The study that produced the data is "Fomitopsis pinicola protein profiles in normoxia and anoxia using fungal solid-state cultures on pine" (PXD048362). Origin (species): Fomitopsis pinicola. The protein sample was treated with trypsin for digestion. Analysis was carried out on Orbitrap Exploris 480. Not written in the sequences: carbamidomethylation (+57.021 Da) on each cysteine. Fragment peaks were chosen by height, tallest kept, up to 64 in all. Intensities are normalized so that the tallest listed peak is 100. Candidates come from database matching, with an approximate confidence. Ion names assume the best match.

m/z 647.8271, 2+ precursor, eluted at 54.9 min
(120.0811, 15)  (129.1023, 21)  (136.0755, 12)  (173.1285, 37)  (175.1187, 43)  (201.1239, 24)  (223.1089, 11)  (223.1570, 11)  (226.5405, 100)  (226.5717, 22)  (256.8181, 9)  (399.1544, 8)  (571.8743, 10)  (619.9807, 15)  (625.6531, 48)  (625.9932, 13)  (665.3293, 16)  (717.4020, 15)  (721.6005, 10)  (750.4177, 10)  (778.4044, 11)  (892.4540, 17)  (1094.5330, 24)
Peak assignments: 175.12 -> y(1) +R, 665.33 -> y(5), 778.40 -> y(6) +L, 892.45 -> y(7) +N, 1094.53 -> y(9) +AM, 201.12 -> b(2) +SI, 173.13 -> a(2), 136.08 -> imm(Y)
Proposed sequence: SIAMNLTYPER
Probability correct: 99%
PTMs: none
Elemental formula: C56H91N15O18S
Monoisotopic mass: 1293.6387 Da
Mass error: +0.7 ppm
Explained intensity: 37%
Bond coverage: 5 of 10
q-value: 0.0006
Precursor neutral mass: 1293.640 Da